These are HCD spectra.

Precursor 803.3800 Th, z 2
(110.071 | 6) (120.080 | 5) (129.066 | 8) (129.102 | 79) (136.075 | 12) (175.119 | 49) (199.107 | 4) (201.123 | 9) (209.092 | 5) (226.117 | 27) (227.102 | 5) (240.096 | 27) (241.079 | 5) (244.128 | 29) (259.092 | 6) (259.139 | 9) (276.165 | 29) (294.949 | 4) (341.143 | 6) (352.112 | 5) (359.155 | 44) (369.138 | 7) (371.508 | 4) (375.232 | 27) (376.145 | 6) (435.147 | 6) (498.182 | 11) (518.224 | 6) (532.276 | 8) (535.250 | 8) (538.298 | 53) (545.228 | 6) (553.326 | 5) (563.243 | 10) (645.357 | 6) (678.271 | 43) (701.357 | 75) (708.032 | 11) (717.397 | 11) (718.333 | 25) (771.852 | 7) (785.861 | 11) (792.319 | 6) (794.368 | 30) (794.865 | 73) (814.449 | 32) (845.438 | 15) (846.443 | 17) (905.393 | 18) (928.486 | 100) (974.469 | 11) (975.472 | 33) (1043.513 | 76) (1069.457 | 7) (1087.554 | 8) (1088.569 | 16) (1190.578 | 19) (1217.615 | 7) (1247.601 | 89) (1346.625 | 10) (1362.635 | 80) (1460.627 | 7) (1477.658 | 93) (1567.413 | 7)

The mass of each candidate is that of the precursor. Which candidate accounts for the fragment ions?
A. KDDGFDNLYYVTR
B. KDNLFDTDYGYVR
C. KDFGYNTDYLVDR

Option A. How many b and y ions does each candidate match? 18 for A, 4 for B and 4 for C.

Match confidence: near certain
Peak assignments: 175.12: y1 +R; 276.17: y2 +T; 375.23: y3 +V; 538.30: y4 +Y; 701.36: y5 +Y; 814.45: y6 +L; 928.49: y7 +N; 1043.51: y8 +D; 1190.58: y9 +F; 1247.60: y10 +G; 1362.64: y11 +D; 1477.66: y12 +D; 244.13: b2 +KD; 359.16: b3 +D; 563.24: b5 +GF; 678.27: b6 +D; 792.32: b7 +N; 905.39: b8 +L; 259.14: y2-NH3; 1460.63: y12-NH3; 226.12: b2-H2O; 227.10: b2-NH3; 341.14: b3-H2O; 545.23: b5-H2O; 535.25: a5; 794.37: p-H2O²⁺; 794.87: p-NH3²⁺; 201.12: internal-VT; 435.15: internal-DDGF; 120.08: immonium F; 136.08: immonium Y